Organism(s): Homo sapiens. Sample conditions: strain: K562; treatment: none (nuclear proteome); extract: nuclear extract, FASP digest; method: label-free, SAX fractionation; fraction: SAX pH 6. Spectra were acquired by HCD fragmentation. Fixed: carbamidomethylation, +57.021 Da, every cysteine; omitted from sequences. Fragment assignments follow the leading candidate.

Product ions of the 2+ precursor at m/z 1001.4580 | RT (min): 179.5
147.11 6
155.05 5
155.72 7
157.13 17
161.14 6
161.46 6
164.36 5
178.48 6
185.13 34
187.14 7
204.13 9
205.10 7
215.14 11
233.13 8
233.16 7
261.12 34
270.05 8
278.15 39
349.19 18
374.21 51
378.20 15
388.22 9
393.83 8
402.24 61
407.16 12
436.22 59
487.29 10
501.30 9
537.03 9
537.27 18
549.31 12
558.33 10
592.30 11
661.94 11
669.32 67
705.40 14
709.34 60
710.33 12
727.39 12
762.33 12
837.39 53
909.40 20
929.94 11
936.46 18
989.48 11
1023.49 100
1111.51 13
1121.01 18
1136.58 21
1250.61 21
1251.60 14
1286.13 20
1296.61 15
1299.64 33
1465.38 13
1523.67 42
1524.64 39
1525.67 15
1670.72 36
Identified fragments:
147.11  y1+ +K
278.15  y2+ +M
349.19  y3+ +A
436.22  y4+ +S
549.31  y5+ +L
709.34  y6+ +C
837.39  y7+ +Q
936.46  y8+ +V
1023.49  y9+ +S
1136.58  y10+ +L
1296.61  y11+ +C
1670.72  y15+
909.40  y16++ +F
185.13  b2+ +AL
157.13  a2+
205.10  internal-FG
407.16  internal-FGSD
Ranking:
  ALFGSDDCLSVQCLSAMK: 99%
Modifications: only the fixed ones
Calculated mass: 2000.9006 Da
Protein: Asparagine synthetase [glutamine-hydrolyzing] (ASNS, P08243)
Location: 6-23
Order taken from the database: A1-L2, G4-D7